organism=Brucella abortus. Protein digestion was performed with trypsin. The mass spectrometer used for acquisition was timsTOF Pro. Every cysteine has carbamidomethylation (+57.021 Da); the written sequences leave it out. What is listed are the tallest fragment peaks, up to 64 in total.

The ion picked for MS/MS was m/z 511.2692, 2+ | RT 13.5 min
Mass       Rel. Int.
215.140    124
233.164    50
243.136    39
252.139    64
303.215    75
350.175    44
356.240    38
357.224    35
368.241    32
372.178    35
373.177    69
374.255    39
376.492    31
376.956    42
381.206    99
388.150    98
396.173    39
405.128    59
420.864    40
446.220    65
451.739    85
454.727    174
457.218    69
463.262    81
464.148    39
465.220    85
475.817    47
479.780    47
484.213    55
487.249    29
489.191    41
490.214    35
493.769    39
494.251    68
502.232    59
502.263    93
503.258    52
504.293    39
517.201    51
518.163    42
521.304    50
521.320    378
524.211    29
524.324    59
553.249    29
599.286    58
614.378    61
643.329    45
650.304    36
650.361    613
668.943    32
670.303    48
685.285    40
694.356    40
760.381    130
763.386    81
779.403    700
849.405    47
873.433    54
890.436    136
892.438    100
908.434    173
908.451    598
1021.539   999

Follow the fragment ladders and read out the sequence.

The 2+ precursor ion, m/z 511.2692, has neutral mass 1020.524 Da.

y series | from C-terminus | start H2O + H+ (19.018):
y2 303.215: +284.197 = a gap (could be K + R, in either order)
y3 374.255: +71.040 = A
y4 521.320: +147.065 = F
y5 650.361: +129.041 = E
y6 779.403: +129.042 = E
y7 908.451: +129.048 = E
Step from the final y ion to the whole peptide (MH+): 113.08 = L/I

The b ladder begins at 1.007 (a proton) and is read from the N-terminus:
b2 243.136: +242.129 = a gap (could be E + L/I, or K + N, in either order)
b3 372.178: +129.042 = E

Putting the steps together: LEEEFA(284.197 Da). This is not a full sequence. I and L are not distinguished.

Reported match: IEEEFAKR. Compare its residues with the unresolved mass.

The gap of 284.197 is KR, calculated 284.196.
The peptide's calculated mass is 1020.524 Da.

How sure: 0.99
Fragment ions: 215.140 (a2), 243.136 (b2), 303.215 (y2), 356.240 (y3-18), 357.224 (y3-17), 372.178 (b3), 374.255 (y3), 381.206 (y6-18^2+), 446.220 (y7-17^2+), 454.727 (y7^2+), 502.263 (p-18^2+), 504.293 (y4-17), 521.320 (y4), 650.361 (y5), 779.403 (y6), 890.436 (y7-18), 908.451 (y7), 1021.539 (p)